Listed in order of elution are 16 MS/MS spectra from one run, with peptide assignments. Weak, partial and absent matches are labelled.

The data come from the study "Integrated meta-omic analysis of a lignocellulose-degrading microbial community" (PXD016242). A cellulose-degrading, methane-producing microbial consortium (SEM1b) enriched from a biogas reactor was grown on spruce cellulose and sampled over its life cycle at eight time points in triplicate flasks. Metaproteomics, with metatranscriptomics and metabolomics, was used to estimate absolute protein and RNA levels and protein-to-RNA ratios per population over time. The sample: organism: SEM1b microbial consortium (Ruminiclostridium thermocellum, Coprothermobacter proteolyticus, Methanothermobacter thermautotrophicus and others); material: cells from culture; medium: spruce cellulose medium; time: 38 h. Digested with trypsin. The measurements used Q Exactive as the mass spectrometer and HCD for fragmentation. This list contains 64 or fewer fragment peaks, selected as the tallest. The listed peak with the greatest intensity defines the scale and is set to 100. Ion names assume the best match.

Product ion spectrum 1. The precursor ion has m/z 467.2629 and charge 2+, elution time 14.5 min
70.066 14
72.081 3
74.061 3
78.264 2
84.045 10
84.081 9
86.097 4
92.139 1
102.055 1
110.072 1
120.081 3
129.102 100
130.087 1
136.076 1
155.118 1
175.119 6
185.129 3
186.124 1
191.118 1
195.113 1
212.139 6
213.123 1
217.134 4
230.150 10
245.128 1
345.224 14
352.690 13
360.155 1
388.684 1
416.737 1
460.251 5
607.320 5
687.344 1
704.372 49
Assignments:
704.372: y6
70.066: immonium P
345.224: y3
352.690: y6^2
230.150: b2
84.081: immonium K-17
212.139: b2-18
175.119: y1
607.320: y5
460.251: y4
86.097: immonium L/I
217.134: int. PF-28
74.061: a1
120.081: immonium F
245.128: int. PF
416.737: y7^2
360.155: int. PFD
687.344: y6-17
213.123: b2-17
Putative peptide: TKPFDGIR
Reliability: fairly confident
Lower-ranked matches: none found
From protein: Adenosylhomocysteinase (ahcY, A3DEQ3)
Protein's organism: Acetivibrio thermocellus

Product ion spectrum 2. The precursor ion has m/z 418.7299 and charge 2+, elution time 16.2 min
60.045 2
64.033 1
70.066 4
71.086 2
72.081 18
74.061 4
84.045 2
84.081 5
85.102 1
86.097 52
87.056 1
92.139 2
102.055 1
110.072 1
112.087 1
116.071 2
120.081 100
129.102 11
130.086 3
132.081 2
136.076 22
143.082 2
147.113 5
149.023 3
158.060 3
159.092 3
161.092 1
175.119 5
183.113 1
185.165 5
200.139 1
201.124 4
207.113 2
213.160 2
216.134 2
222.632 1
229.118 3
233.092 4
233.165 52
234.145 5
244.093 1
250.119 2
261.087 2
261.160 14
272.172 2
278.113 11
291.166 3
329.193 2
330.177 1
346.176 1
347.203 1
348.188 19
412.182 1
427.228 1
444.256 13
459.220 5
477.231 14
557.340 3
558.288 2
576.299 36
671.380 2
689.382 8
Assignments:
120.081: immonium F
233.165: a2
86.097: immonium L/I
576.299: y6
348.188: y4
72.081: immonium V
477.231: y5
261.160: b2
129.102: y1-18
689.382: y7
84.081: immonium K-17
234.145: y2
459.220: y5-18
147.113: y1
185.165: int. LV-28
201.124: int. VE-28
229.118: int. VE
291.166: y3
130.086: y1-17
213.160: int. LV
216.134: y2-18
60.045: immonium S
84.045: immonium E-18
558.288: y6-18
330.177: y4-18
102.055: immonium E
244.093: int. EGG
Putative peptide: FLVEGGSK
Reliability: confident
Lower-ranked matches: none found
From protein: thymidine phosphorylase (pdp, B5Y8P2)
Protein's organism: Coprothermobacter proteolyticus

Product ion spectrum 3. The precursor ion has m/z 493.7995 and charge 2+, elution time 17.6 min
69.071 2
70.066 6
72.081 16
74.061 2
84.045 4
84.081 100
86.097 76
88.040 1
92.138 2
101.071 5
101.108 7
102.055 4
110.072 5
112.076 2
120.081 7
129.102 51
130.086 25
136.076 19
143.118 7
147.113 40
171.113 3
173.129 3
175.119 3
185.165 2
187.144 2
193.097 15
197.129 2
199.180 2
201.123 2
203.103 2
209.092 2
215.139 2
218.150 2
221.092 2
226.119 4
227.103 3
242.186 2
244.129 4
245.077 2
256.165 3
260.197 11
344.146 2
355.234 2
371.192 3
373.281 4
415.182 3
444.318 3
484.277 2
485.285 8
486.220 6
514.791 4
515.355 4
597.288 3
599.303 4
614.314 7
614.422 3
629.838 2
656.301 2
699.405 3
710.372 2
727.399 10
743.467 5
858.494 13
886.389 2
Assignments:
84.081: immonium K-17
86.097: immonium L/I
129.102: y1-18
147.113: y1
130.086: y1-17
858.494: y7
260.197: y2
727.399: b6
485.285: parent-17^2
101.108: a1
614.314: b5
486.220: int. DIEQ
101.071: immonium Q
743.467: y6
84.045: immonium E-18
373.281: y3
226.119: b2-18
244.129: b2
102.055: immonium E
227.103: b2-17
699.405: a6
597.288: b5-17
371.192: int. IEQ
242.186: y2-18
710.372: b6-17
355.234: int. QII
484.277: int. IEQI
88.040: immonium D
Putative peptide: KDIEQIIK
Reliability: fairly confident
Lower-ranked matches: none found
From protein: Uncharacterized protein (TEPIRE1_2773, F4LV24)
Protein's organism: Tepidanaerobacter acetatoxydans

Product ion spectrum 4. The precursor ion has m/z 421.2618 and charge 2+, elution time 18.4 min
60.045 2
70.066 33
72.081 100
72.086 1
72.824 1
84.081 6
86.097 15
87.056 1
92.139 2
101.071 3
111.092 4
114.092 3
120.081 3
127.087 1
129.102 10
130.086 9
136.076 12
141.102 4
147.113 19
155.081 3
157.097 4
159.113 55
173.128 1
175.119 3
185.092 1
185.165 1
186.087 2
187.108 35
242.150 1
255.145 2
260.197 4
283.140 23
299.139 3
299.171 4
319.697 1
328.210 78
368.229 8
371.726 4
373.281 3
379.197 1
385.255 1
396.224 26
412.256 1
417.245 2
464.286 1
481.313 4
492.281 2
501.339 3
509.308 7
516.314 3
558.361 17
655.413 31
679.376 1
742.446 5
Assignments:
72.081: immonium V
328.210: y6^2
159.113: a2
187.108: b2
70.066: immonium P
655.413: y6
396.224: int. PGQL
283.140: int. PGQ
147.113: y1
558.361: y5
86.097: immonium L/I
129.102: y1-18
130.086: y1-17
509.308: int. PGQLI
84.081: immonium K-17
742.446: y7
260.197: y2
371.726: y7^2
299.171: int. GQL
157.097: int. SP-28
101.071: immonium Q
373.281: y3
501.339: y4
155.081: int. PG
186.087: int. GQ
60.045: immonium S
185.092: int. SP
319.697: y6-17^2
242.150: int. QL
412.256: parent-18^2
127.087: int. PG-28
Putative peptide: VSPGQLIK
Reliability: confident
Lower-ranked matches: none found
From protein: 3-isopropylmalate dehydratase large subunit (leuC, A3DHI4)
Protein's organism: Acetivibrio thermocellus

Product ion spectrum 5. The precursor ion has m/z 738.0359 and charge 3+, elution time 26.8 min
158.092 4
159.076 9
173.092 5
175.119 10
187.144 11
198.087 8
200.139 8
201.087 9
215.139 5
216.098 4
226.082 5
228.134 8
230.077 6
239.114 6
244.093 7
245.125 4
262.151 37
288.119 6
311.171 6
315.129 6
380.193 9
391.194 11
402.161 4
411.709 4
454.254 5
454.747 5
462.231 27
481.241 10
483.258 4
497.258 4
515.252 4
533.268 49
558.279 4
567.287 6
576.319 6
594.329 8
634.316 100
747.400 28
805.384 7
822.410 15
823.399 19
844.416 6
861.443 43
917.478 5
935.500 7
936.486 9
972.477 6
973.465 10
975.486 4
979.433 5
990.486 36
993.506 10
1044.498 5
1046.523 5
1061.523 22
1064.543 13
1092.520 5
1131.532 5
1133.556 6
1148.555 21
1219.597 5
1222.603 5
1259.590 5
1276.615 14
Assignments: nothing assigned
Putative peptide: unidentified

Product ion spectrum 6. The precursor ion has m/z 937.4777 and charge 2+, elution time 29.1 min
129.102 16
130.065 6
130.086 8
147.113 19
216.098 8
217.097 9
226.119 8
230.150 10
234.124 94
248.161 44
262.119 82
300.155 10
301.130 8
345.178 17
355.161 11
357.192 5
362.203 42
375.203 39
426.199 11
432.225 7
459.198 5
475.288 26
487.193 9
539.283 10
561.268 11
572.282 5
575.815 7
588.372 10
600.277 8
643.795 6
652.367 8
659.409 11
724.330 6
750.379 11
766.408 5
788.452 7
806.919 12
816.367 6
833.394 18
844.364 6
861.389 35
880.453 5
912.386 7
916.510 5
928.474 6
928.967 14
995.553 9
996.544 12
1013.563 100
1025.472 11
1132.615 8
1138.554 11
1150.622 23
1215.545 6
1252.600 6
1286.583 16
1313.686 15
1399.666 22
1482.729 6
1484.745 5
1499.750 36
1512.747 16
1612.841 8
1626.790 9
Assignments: nothing assigned
Putative peptide: unidentified

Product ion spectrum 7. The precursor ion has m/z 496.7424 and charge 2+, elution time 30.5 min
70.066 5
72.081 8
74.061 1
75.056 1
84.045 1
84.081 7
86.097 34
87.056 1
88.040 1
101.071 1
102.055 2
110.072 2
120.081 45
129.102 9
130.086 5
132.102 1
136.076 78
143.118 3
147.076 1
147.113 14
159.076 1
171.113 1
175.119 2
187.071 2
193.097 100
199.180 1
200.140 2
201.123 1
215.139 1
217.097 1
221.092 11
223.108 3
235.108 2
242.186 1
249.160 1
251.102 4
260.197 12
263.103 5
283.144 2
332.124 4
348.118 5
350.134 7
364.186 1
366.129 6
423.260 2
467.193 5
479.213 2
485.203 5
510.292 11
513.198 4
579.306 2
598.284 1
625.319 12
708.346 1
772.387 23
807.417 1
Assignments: nothing assigned
Putative peptide: no reliable match

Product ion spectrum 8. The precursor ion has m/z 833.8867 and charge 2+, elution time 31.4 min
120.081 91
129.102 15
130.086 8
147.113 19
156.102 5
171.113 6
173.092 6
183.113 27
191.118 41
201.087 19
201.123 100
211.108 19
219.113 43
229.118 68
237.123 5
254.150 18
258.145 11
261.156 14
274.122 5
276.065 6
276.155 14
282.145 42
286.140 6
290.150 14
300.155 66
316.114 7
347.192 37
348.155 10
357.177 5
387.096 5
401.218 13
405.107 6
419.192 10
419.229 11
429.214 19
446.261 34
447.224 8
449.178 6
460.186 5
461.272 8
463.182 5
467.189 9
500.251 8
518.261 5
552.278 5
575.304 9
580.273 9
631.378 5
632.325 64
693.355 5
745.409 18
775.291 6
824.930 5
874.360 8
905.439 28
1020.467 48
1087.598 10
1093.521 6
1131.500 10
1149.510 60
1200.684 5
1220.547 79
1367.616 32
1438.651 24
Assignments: nothing assigned
Putative peptide: no reliable match

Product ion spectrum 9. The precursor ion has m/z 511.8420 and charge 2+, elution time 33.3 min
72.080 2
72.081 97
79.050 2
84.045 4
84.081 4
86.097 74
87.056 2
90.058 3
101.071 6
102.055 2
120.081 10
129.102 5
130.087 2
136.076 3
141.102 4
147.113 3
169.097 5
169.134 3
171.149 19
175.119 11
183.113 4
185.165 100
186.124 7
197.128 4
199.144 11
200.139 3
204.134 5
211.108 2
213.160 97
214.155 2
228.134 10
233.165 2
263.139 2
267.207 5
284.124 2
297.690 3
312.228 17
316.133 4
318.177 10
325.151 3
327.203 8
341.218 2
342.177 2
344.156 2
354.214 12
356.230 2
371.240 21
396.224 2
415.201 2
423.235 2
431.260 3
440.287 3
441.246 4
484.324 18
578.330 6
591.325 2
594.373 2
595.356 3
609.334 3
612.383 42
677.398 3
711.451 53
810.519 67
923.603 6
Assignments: nothing assigned
Putative peptide: unidentified

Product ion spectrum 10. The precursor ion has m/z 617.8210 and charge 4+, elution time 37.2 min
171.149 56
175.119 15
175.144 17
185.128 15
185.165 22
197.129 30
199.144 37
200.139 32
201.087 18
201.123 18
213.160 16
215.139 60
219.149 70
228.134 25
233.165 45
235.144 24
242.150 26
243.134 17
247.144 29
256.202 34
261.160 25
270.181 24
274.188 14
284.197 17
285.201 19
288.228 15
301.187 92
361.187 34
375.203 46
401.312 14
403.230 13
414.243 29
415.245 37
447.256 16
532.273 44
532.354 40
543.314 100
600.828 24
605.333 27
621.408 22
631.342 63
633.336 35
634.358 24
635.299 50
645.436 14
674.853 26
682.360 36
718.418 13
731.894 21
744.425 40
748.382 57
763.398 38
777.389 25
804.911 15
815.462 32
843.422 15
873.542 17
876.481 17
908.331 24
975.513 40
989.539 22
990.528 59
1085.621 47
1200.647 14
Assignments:
543.314: y10^2
171.149: a2
1085.621: y10
199.144: b2
682.360: y12^2
270.181: b3
600.828: y11^2
731.894: y13^2
873.542: y8
284.197: int. VAL
843.422: b9
804.911: y14-17^2
1200.647: y11
Putative peptide: VVALSDSNGYVYDPDGIKLDTVK
Reliability: fairly confident
Lower-ranked matches: none found
From protein: Glutamate dehydrogenase (Cthe_0374, A3DCD3)
Protein's organism: Acetivibrio thermocellus

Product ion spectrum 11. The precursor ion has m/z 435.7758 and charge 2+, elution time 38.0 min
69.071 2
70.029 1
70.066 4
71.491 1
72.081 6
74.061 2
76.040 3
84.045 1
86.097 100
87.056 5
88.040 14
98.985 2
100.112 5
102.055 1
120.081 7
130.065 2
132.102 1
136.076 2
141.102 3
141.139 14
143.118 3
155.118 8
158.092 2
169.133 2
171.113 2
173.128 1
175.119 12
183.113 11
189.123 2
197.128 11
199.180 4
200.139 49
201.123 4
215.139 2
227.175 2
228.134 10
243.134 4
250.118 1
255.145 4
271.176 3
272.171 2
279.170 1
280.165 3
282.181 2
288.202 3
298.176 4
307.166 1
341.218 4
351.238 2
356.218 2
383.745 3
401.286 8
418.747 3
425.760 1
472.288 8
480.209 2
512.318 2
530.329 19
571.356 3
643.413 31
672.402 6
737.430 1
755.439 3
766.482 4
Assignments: nothing assigned
Putative peptide: not identified

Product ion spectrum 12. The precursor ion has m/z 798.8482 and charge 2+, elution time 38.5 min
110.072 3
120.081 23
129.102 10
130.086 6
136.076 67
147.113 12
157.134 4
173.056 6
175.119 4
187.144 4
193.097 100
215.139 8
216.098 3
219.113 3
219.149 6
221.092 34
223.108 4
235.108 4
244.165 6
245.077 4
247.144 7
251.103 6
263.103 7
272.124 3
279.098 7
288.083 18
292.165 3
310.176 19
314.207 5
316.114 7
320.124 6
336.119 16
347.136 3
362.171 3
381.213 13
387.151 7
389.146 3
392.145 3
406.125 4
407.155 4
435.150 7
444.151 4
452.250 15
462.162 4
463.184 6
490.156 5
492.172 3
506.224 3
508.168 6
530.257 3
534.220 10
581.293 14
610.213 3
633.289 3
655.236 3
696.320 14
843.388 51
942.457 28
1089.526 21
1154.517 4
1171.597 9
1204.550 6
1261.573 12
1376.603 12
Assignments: nothing assigned
Putative peptide: none found

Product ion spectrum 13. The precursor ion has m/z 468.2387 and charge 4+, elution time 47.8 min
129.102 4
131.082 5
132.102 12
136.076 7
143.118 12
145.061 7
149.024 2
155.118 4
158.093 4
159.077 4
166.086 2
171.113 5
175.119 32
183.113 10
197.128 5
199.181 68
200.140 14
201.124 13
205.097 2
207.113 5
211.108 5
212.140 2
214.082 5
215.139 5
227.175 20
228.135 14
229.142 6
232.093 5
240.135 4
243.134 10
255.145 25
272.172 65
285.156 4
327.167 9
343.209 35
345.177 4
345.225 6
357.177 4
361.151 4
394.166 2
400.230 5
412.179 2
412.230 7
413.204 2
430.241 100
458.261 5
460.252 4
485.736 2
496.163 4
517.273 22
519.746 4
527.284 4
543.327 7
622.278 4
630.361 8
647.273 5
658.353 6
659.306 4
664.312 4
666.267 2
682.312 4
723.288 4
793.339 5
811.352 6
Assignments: nothing assigned
Putative peptide: unknown

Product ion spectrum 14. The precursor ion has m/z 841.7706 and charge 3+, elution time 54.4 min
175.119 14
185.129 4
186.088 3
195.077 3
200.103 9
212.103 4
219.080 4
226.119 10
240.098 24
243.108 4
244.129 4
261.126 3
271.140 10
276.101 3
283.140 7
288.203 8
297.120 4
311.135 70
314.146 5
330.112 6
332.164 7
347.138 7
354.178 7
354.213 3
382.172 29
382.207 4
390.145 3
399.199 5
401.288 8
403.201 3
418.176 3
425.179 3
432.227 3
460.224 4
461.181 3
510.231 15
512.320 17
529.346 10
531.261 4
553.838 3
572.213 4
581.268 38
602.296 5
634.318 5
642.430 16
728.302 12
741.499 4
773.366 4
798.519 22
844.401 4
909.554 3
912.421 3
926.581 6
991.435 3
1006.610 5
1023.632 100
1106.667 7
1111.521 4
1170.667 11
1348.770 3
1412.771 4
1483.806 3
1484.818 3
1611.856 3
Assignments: nothing assigned
Putative peptide: no peptide assigned

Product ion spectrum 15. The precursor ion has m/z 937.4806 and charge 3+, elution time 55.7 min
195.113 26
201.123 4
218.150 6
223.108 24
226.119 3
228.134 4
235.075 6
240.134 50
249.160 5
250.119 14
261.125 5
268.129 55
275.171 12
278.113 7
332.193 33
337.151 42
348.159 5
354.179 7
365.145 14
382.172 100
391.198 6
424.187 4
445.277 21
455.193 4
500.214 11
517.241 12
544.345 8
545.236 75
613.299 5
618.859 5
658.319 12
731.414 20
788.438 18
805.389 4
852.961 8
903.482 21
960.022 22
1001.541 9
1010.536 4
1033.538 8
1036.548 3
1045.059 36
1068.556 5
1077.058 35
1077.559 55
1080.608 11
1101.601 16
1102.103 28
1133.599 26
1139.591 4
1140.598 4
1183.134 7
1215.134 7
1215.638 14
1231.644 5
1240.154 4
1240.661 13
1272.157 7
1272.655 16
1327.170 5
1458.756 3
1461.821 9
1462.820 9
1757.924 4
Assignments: nothing assigned
Putative peptide: no peptide assigned

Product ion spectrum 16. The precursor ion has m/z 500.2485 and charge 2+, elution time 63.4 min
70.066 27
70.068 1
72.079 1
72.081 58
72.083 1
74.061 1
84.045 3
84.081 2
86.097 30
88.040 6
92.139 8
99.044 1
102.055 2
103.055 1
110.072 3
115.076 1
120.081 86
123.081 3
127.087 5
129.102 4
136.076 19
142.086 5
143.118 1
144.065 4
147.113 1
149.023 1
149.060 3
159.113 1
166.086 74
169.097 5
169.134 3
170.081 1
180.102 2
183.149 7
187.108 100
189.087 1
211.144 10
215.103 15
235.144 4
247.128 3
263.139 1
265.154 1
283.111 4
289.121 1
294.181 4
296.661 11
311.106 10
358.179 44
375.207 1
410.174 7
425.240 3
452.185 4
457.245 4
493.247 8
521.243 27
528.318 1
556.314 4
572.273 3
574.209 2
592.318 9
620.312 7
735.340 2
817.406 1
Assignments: nothing assigned
Putative peptide: unassigned